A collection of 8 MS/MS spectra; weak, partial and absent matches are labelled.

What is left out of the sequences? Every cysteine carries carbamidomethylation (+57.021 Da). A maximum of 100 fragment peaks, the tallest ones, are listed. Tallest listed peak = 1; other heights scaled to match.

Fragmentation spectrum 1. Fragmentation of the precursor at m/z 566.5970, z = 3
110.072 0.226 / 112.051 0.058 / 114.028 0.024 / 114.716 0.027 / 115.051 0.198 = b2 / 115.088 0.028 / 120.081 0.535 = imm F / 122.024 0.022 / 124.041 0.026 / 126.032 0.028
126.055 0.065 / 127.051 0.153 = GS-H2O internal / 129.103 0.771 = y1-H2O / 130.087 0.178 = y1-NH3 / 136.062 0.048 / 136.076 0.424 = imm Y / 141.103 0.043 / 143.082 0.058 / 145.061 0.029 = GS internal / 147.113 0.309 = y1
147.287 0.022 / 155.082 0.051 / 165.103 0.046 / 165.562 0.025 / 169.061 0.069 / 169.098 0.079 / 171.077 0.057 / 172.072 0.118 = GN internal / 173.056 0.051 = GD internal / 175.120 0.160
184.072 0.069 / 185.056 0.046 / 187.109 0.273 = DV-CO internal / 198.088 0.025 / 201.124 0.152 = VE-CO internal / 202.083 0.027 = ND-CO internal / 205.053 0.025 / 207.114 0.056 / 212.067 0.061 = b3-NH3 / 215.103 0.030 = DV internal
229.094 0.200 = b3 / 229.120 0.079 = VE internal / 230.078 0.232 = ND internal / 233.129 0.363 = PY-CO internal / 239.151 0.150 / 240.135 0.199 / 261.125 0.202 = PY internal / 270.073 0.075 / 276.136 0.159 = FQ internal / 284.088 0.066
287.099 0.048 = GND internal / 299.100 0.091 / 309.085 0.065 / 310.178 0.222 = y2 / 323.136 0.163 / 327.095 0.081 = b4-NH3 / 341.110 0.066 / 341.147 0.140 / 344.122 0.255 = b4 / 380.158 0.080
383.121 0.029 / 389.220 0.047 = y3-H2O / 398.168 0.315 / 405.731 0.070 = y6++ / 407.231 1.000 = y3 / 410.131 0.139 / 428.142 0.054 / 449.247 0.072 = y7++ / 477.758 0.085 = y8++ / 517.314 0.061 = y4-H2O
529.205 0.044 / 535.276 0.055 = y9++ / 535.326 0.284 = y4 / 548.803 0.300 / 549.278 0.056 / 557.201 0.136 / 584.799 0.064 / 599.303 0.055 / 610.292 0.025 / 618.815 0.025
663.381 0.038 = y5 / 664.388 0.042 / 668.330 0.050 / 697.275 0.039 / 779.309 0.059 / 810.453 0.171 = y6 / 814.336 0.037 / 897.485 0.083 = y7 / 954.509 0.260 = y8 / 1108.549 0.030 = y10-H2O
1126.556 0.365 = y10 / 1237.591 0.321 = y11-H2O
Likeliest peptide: GGNDVEGDGSFQKPYK
Match confidence: near certain
Formula: C73H108N20O27

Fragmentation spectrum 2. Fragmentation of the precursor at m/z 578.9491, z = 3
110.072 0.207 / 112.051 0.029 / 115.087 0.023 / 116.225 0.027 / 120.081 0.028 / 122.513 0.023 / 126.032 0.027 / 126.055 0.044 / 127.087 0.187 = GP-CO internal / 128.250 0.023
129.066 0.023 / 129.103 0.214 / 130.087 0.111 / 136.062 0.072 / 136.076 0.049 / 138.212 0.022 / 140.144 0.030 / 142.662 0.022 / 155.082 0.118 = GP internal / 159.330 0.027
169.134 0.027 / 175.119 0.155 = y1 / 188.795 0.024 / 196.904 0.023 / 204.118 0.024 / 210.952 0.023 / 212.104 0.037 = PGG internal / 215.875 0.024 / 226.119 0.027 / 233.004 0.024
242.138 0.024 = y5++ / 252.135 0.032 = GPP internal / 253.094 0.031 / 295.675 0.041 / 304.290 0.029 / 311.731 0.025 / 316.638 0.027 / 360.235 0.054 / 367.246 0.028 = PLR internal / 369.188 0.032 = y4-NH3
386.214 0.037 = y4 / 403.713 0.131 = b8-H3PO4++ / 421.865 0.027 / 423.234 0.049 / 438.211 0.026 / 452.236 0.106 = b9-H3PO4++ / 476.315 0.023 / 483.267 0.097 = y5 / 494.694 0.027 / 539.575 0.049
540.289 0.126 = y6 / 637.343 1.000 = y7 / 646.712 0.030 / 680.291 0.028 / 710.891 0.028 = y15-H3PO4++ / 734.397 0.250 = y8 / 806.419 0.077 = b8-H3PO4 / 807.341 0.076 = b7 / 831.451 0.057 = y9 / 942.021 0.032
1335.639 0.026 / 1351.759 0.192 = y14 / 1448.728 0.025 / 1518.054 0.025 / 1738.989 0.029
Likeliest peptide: SES(+79.97)PLRGPPPPGPPGGR
Match confidence: very likely
Not ruled out: S(+79.97)ESPLRGPPPPGPPGGR - long shot
Formula: C72H116N23O25P

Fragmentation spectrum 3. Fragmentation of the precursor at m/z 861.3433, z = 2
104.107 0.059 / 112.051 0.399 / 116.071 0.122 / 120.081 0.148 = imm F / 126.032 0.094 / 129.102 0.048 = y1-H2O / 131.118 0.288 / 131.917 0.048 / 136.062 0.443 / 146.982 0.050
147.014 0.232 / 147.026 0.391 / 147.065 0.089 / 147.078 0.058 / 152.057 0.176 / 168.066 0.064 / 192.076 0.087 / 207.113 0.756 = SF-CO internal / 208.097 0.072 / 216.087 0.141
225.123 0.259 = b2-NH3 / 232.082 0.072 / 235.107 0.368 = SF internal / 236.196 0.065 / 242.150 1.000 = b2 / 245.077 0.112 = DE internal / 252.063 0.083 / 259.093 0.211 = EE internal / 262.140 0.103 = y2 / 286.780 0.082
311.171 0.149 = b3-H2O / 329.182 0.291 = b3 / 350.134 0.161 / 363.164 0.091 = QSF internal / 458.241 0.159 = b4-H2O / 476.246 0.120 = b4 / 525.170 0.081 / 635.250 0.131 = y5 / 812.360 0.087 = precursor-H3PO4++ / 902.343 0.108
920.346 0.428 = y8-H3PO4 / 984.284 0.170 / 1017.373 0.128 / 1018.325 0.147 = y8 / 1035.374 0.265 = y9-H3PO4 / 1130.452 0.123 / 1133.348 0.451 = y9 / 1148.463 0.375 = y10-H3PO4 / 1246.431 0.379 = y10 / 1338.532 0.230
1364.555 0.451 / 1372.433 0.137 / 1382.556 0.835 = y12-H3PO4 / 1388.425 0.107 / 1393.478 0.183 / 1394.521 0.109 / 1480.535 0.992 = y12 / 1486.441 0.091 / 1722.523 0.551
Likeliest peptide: IQSFLDTS(+79.97)DDEEDK
Match confidence: likely
Not ruled out: IQSFLDT(+79.97)SDDEEDK - long shot
Source protein: Uncharacterized protein (A0A913Y9T8) | Location: 405-418

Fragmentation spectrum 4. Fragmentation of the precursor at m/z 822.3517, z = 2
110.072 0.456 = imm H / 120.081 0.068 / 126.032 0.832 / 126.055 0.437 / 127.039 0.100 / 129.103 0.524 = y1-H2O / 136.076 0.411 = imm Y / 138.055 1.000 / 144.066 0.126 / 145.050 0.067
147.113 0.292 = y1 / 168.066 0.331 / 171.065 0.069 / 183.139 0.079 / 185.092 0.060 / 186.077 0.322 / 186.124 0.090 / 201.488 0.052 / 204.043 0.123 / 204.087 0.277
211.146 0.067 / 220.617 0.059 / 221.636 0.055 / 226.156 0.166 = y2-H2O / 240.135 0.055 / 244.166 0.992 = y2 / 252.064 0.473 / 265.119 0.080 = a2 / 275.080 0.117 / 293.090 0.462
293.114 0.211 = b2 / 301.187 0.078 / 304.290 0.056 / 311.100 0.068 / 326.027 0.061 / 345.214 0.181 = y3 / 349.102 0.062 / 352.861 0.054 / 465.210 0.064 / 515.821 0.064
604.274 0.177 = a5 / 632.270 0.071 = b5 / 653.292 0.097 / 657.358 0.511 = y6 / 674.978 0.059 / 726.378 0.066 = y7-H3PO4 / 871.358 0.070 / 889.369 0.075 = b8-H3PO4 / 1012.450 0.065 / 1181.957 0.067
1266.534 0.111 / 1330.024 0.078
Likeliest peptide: YETTHSTS(+79.97)PSQTPK
Match confidence: likely
Not ruled out: YETTHS(+79.97)TSPSQTPK - long shot
Source protein: Uncharacterized protein (A0A913YIA6) | Location: 669-682

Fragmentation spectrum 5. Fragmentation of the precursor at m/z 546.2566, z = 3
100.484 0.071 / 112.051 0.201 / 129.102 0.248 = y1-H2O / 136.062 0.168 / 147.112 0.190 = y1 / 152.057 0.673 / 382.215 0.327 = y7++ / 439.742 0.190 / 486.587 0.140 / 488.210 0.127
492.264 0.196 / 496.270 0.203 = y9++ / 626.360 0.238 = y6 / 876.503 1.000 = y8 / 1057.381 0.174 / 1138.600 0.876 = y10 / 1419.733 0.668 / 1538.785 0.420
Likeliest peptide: M(+15.99)S(+79.97)AIFDLHSHALAK
Match confidence: very likely
Formula: C69H110N19O23PS | Source protein: Alpha-type protein kinase domain-containing protein (A0A913YW37) | Location: 385-398

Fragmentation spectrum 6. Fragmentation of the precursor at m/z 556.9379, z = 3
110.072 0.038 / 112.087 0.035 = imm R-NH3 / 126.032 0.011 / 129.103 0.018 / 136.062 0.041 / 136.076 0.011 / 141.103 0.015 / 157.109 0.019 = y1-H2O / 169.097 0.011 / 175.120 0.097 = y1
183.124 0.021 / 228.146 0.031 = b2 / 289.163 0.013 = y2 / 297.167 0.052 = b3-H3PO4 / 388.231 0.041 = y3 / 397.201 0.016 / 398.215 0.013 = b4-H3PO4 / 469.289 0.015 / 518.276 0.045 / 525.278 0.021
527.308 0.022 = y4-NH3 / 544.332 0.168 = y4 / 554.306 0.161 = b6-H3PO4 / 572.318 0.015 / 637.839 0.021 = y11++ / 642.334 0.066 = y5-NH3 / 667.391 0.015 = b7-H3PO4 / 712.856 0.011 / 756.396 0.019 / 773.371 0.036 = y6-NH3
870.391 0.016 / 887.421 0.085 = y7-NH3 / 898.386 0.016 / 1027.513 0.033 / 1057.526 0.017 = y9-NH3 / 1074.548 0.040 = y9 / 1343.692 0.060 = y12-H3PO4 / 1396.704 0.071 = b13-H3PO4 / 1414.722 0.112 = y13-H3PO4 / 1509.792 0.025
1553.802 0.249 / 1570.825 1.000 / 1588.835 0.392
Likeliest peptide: RAS(+79.97)TVGINMDRVNR
Match confidence: near certain
Formula: C63H114N25O24PS | Source protein: Uncharacterized protein (A0A913WV04) | Location: 1228-1241

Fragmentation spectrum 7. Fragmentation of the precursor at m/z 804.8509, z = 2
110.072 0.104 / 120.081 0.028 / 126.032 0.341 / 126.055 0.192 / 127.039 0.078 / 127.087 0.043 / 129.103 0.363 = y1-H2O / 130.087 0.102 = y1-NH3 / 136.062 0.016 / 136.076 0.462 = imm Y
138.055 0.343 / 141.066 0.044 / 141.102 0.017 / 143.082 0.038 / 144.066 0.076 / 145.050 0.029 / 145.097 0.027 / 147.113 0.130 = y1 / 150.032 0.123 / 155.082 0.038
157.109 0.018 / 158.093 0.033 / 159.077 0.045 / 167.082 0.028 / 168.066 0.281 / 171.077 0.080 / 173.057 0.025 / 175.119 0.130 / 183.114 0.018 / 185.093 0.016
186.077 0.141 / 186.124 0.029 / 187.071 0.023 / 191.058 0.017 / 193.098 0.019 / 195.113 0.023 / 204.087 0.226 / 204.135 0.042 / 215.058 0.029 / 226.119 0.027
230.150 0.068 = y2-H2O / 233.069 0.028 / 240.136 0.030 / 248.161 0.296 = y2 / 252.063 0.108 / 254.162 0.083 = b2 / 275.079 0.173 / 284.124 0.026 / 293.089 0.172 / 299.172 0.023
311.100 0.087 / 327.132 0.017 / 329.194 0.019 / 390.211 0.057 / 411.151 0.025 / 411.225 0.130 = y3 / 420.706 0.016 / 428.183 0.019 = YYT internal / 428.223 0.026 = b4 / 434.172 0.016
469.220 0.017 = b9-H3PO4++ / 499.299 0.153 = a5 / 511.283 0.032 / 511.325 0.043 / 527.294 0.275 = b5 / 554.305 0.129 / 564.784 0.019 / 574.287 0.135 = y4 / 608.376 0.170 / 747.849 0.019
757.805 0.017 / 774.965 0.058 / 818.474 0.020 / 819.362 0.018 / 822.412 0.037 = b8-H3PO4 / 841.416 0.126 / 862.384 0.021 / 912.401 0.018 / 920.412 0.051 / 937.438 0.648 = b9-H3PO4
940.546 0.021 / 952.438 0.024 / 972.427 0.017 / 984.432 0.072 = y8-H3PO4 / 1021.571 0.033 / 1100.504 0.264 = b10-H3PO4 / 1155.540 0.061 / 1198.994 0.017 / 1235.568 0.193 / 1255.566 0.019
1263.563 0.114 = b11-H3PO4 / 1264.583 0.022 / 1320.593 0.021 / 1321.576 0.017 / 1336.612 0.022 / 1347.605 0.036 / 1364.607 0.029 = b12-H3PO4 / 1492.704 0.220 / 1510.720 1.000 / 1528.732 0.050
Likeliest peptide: RPSSVPS(+79.97)EDYYTK
Match confidence: near certain
Formula: C67H102N17O27P

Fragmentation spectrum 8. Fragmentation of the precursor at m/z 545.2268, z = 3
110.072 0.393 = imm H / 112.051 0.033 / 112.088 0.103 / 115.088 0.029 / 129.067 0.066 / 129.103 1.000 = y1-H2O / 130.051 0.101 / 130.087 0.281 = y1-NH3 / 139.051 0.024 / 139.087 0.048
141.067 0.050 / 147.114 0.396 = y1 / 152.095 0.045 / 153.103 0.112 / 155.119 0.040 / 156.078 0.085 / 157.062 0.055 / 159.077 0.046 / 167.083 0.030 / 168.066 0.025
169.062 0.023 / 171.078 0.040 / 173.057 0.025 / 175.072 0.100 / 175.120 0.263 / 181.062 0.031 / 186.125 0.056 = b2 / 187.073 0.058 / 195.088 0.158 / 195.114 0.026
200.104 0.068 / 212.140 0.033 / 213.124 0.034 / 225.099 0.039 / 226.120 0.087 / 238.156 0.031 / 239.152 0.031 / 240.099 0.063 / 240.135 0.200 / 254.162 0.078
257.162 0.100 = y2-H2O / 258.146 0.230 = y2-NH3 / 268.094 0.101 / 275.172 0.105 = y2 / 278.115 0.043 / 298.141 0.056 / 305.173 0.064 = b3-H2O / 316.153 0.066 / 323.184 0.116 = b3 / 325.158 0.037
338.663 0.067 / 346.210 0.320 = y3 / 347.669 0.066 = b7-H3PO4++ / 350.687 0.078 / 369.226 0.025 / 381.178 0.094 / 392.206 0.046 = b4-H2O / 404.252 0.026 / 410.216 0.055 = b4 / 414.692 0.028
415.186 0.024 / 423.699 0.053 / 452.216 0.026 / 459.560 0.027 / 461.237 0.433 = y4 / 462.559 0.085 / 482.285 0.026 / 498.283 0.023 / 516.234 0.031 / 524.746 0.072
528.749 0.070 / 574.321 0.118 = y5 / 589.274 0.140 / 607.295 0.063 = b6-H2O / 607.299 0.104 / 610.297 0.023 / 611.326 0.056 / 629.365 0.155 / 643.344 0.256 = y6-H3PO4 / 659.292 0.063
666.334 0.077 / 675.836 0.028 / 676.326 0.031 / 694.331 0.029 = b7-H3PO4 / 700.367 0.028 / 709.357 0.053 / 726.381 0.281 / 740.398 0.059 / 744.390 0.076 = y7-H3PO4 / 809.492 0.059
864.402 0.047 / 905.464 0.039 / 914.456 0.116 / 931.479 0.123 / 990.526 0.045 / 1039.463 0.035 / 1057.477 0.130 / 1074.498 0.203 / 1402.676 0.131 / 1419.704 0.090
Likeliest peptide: KGHSQSS(+79.97)TS(+79.97)LDAQK
Match confidence: toss-up
Not ruled out: KGHSQS(+79.97)STS(+79.97)LDAQK - long shot; KGHSQS(+79.97)ST(+79.97)SLDAQK - long shot; KGHSQSS(+79.97)T(+79.97)SLDAQK - long shot
Source protein: Uncharacterized protein (A0A913WV93) | Location: 107-120

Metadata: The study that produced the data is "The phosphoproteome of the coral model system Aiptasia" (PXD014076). Species sampled: Exaiptasia diaphana. Urea lysis, FASP trypsin/Lys-C digestion, high pH reversed-phase fractionation, TiO2 phosphopeptide enrichment, nanoLC on C18 with Q Exactive HF (DDA) or Orbitrap Fusion Lumos (DIA). The proteins were cleaved with trypsin. These are deconvoluted peaks, so an ion of higher charge, the precursor included, can appear at its 1+ m/z.